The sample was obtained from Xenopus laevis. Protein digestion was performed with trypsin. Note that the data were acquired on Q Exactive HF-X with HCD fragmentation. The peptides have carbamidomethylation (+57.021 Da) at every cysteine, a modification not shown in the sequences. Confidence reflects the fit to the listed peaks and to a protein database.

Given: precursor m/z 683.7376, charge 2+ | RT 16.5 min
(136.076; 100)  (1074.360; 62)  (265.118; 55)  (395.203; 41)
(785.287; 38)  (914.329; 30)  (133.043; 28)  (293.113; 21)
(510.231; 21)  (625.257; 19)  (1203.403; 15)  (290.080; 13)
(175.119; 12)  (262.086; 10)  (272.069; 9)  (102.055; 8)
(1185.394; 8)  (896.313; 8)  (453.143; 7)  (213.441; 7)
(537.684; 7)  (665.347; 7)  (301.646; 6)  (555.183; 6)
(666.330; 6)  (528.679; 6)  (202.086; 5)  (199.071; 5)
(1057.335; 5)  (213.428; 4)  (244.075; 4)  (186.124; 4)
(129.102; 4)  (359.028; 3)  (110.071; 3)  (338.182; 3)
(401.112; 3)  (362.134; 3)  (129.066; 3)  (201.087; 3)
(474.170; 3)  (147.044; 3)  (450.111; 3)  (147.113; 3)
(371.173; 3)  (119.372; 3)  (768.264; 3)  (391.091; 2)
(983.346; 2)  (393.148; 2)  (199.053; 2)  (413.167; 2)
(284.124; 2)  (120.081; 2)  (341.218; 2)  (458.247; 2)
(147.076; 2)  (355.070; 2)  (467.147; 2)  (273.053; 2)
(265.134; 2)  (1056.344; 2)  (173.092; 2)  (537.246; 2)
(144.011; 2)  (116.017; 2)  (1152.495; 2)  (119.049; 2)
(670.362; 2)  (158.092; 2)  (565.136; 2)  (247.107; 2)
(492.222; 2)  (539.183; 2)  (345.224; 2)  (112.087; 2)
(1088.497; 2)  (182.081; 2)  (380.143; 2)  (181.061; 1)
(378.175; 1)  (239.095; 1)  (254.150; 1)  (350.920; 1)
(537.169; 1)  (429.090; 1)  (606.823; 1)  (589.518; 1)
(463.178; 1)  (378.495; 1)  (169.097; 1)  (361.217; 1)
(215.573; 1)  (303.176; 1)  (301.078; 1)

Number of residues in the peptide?
The peptide has 10 residues.

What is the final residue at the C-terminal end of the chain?
R, that is, arginine.

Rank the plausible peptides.
- YECECDN[+0.9840]GYR, 0.99

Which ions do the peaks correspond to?
175.119: y1; 338.182: y2; 395.203: y3; 510.231: y4; 625.257: y5; 785.287: y6; 393.148: y6(2+); 914.329: y7; 1074.360: y8; 537.684: y8(2+); 1203.403: y9; 293.113: b2; 453.143: b3; 158.092: y1-17; 378.175: y3-17; 492.222: y4-18; 768.264: y6-17; 896.313: y7-18; 1056.344: y8-18; 1057.335: y8-17; 528.679: y8-18(2+); 1185.394: y9-18; 265.118: a2; 262.086: EC-28 internal; 272.069: EC-18 internal; 290.080: EC internal; 391.091: CDN[+0.9840] internal; 450.111: CEC internal; 565.136: CECD internal; 102.055: imm E; 112.087: imm R-17; 133.043: imm C(cam); 136.076: imm Y

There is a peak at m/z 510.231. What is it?
You are looking at y4 at m/z 510.231, which corresponds to the last 4 residues (NGYR), charge 1+.

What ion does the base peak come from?
Peak m/z 136.076 -> imm Y: the immonium ion of tyrosine.

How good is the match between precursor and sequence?
The error is +0.4 ppm, given a calculated m/z of 683.7374.